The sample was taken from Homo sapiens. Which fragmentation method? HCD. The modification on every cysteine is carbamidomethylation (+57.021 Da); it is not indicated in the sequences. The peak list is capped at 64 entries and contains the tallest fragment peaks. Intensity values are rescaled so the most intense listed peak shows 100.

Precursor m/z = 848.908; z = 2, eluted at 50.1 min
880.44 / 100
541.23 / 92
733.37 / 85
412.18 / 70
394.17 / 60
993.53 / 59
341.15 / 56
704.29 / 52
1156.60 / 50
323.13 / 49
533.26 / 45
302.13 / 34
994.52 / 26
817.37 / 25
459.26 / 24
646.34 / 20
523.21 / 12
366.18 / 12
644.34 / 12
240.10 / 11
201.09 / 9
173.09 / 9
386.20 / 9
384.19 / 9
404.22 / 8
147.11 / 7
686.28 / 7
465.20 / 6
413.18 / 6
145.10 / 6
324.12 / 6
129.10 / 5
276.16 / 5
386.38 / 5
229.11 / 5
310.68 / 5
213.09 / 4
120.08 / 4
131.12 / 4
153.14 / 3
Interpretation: [-17.0265]-QQTAEYIFSLEQEK, probability 0.99
Modified residues: cyclisation to pyroglutamate on the N-terminus
Formula: C76H113N17O27
Share of listed intensity explained: 90%
Fragment annotation: imm(F) 120.08, y1-H2O 129.10, int(TA-CO) 145.10, y1 147.11, int(TA) 173.09, int(AE) 201.09, b2 240.10, y2 276.16, int(TAE) 302.13, b3-H2O 323.13, b3-NH3 324.12, b3 341.15, a4 384.19, y3-H2O 386.20, b4-H2O 394.17, y3 404.22, b4 412.18, int(TAEY) 465.20, b5-H2O 523.21, y4 533.26, b5 541.23, y5 646.34, b6-H2O 686.28, b6 704.29, y6 733.37, b7 817.37, y7 880.44, y8 993.53, y9 1156.60